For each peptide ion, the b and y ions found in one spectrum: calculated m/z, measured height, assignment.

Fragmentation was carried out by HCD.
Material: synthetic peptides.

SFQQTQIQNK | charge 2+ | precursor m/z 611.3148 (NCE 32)
147.113:19% = y1
235.108:56% = b2
261.156:71% = y2
363.166:28% = b3
366.206:5% = y6^2
389.214:58% = y3
491.225:10% = b4
494.265:4% = y8^2
502.298:64% = y4
592.273:9% = b5
630.357:34% = y5
720.331:4% = b6
731.405:100% = y6
833.415:3% = b7
859.463:67% = y7
987.522:46% = y8

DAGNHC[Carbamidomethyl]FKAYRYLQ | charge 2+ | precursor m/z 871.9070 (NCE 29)
147.076:22% = y1
187.071:7% = b2
244.093:6% = b3
260.160:6% = y2
358.136:6% = b4
495.195:35% = b5
579.325:20% = y4
624.813:8% = y9^2
655.225:26% = b6
660.799:22% = b11^2
693.343:51% = y10^2
750.364:19% = y11^2
778.875:35% = y12^2
798.872:72% = b13^2
802.294:14% = b7
813.425:57% = y6
814.394:100% = y13^2
930.389:13% = b8
941.520:35% = y7
1001.426:7% = b9
1088.589:50% = y8
1164.489:5% = b10
1248.619:45% = y9
1385.678:8% = y10

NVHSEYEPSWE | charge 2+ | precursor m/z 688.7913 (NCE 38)
148.060:41% = y1
214.119:2% = b2
334.140:67% = y2
351.178:100% = b3
421.172:12% = y3
430.183:2% = b7^2
438.210:44% = b4
478.709:1% = b8^2
518.225:29% = y4
522.225:3% = b9^2
567.252:62% = b5
647.267:6% = y5
730.315:51% = b6
859.358:68% = b7
956.411:2% = b8
1043.443:6% = b9

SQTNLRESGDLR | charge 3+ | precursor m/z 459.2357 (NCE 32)
175.119:8% = y1
216.098:18% = b2
288.203:100% = y2
416.717:4% = y7^2
460.251:3% = y4
473.259:5% = y8^2
530.281:13% = y9^2
547.283:4% = y5
580.805:66% = y10^2
644.834:3% = y11^2
676.326:4% = y6

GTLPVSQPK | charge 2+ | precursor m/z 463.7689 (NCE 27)
159.076:4% = b2
244.166:5% = y2
272.160:1% = b3
328.192:100% = y6^2
384.734:16% = y7^2
459.256:9% = y4
558.325:6% = y5
655.377:69% = y6
768.461:3% = y7

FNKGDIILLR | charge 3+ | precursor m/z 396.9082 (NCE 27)
175.119:15% = y1
201.147:3% = y3^2
257.689:4% = y4^2
262.119:2% = b2
281.635:6% = b5^2
288.203:27% = y2
390.214:2% = b3
401.287:100% = y3
447.235:1% = b4
464.303:3% = y8^2
514.371:31% = y4
521.324:5% = y9^2
562.262:23% = b5
627.455:3% = y5
675.346:35% = b6
742.482:1% = y6
788.430:4% = b7
799.504:5% = y7

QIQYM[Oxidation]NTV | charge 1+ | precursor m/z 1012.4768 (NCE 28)
242.150:47% = b2
370.208:93% = b3
480.212:100% = y4
533.272:60% = b4
643.276:88% = y5
680.307:56% = b5

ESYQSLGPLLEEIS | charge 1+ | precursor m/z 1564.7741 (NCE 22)
590.303:2% = y5
708.320:8% = b6
765.341:6% = b7
800.440:52% = y7
857.461:100% = y8
970.546:22% = y9
975.478:24% = b9
1057.578:26% = y10
1088.562:43% = b10
1185.636:11% = y11
1217.605:33% = b11
1346.647:42% = b12
1348.699:7% = y12
1459.731:57% = b13

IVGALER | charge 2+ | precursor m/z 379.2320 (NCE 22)
175.119:2% = y1
213.160:20% = b2
270.181:2% = b3
322.690:2% = y6^2
417.246:3% = y3
488.283:2% = y4
545.304:100% = y5
644.373:16% = y6

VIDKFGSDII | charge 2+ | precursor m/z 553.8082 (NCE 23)
132.102:30% = y1
213.160:31% = b2
245.186:13% = y2
328.187:3% = b3
431.719:6% = b8^2
456.282:3% = b4
488.261:14% = b9^2
504.266:5% = y5
651.335:3% = y6
779.430:5% = y7
862.430:63% = b8
894.457:100% = y8
975.515:47% = b9
1007.541:9% = y9

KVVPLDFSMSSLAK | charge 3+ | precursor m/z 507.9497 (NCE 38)
147.113:40% = y1
218.150:52% = y2
228.171:9% = b2
327.239:100% = b3
331.234:23% = y3
418.266:28% = y4
424.292:34% = b4
505.298:89% = y5
537.376:20% = b5
636.339:60% = y6
652.403:79% = b6
723.371:74% = y7
799.471:11% = b7
870.439:15% = y8
886.503:5% = b8
985.466:10% = y9

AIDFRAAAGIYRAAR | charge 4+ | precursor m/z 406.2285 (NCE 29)
175.119:2% = y1
185.128:3% = b2
317.193:1% = y3
392.563:1% = y11^3
403.735:1% = y7^2
435.907:2% = b12^3
439.254:2% = y8^2
441.586:76% = y12^3
474.772:2% = y9^2
479.928:100% = y13^3
483.265:1% = b14^3
510.291:6% = y10^2
517.623:16% = y14^3

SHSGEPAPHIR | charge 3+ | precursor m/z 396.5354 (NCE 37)
175.119:35% = y1
213.135:16% = y3^2
225.098:69% = b2
249.601:2% = b5^2
261.661:29% = y4^2
288.203:23% = y2
297.180:2% = y5^2
298.127:3% = b6^2
312.130:8% = b3
345.706:4% = y6^2
369.152:8% = b4
425.262:42% = y3
498.194:65% = b5
522.315:100% = y4
593.352:15% = y5
666.284:2% = b7
690.405:26% = y6